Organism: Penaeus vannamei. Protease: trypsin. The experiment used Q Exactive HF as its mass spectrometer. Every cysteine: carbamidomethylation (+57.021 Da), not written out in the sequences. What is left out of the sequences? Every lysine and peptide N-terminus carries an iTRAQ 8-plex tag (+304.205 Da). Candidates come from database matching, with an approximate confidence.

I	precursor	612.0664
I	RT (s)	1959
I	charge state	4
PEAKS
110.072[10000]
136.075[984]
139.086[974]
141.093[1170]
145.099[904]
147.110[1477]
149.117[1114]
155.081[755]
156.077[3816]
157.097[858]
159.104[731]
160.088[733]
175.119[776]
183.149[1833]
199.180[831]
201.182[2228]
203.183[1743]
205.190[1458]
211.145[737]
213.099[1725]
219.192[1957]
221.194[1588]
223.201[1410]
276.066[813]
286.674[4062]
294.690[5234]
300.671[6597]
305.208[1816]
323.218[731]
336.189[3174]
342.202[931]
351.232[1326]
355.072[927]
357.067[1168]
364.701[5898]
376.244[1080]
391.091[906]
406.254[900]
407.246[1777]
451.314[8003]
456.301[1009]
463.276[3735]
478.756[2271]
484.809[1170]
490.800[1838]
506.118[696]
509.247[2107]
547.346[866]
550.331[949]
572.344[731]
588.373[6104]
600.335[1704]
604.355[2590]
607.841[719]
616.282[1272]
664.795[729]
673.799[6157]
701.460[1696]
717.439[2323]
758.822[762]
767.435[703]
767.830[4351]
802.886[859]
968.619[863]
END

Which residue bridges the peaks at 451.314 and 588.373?
The observed gap, 137.059, agrees with the residue mass of histidine (H), 137.059.

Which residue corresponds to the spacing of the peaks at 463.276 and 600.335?
The gap equals 137.059 and corresponds to histidine (H), which has a residue mass of 137.059.

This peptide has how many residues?
Residues: 17.

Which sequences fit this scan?
TGHAGIDCDDMGPIIHK
Confidence: very high, 99%
Alternatives: -

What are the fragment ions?
y1 = 451.314; y2 = 588.373; y2^2 = 294.690; y3 = 701.460; y3^2 = 351.232; y5^2 = 456.301; y6 = 968.619; y6^2 = 484.809; y7^2 = 550.331; y8^2 = 607.841; y11^2 = 802.886; b1 = 406.254; b2 = 463.276; b3 = 600.335; b3^2 = 300.671; b4^2 = 336.189; b5^2 = 364.701; b7^2 = 478.756; b9^2 = 616.282; b10^2 = 673.799; b12^2 = 767.830; b10-H2O^2 = 664.795; b12-H2O^2 = 758.822; a3 = 572.344; int(GP) = 155.081; int(PI-CO) = 183.149; int(PI) = 211.145; int(DCD) = 391.091; int(DCDD) = 506.118; immonium H = 110.072; cleaved tag = 305.208

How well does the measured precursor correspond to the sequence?
Calc. m/z 612.0673, error -1.5 ppm.